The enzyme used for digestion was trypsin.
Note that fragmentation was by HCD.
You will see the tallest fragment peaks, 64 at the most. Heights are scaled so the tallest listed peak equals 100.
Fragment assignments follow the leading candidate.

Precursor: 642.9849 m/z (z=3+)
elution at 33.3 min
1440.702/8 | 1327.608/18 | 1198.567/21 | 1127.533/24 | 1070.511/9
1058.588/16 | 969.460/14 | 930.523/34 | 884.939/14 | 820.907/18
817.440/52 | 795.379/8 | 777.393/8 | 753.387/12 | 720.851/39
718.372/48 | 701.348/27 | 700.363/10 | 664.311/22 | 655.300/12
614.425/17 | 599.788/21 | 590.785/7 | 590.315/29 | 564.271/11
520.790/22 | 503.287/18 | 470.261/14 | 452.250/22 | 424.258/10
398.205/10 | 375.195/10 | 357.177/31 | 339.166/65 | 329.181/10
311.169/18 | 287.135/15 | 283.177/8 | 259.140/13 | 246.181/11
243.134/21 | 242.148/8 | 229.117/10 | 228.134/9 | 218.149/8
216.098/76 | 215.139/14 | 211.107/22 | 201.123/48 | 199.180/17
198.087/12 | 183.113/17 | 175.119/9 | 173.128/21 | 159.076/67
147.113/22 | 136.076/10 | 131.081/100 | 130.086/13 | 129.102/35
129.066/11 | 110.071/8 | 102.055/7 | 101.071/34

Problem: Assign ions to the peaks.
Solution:
* 147.11 = y1 +K
* 131.08 = y2^2+ +N
* 375.20 = y3 +N
* 753.39 = y6 +SYK
* 969.46 = y8 +SE
* 1070.51 = y9 +T
* 1127.53 = y10 +G
* 564.27 = y10^2+
* 1198.57 = y11 +A
* 599.79 = y11^2+
* 1327.61 = y12 +E
* 664.31 = y12^2+
* 1440.70 = y13 +I
* 720.85 = y13^2+
* 777.39 = y14^2+ +I
* 820.91 = y15^2+ +S
* 884.94 = y17^2+ +GA
* 159.08 = b2 +SA
* 216.10 = b3 +G
* 287.14 = b4 +A
* 129.10 = y1-H2O
* 130.09 = y1-NH3
* 590.79 = y11-H2O^2+
* 655.30 = y12-H2O^2+
* 198.09 = b3-H2O
* 259.14 = a4
* 101.07 = int AG-CO
* 129.07 = int AG
* 173.13 = int SI-CO
* 183.11 = int SI-H2O
* 201.12 = int SI
* 215.14 = int IE-CO
* 243.13 = int IE
* 329.18 = int GASI
* 102.06 = E immonium
* 136.08 = Y immonium

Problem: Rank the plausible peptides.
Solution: SAGASIIEAGTSESYKNNK
Confidence: confident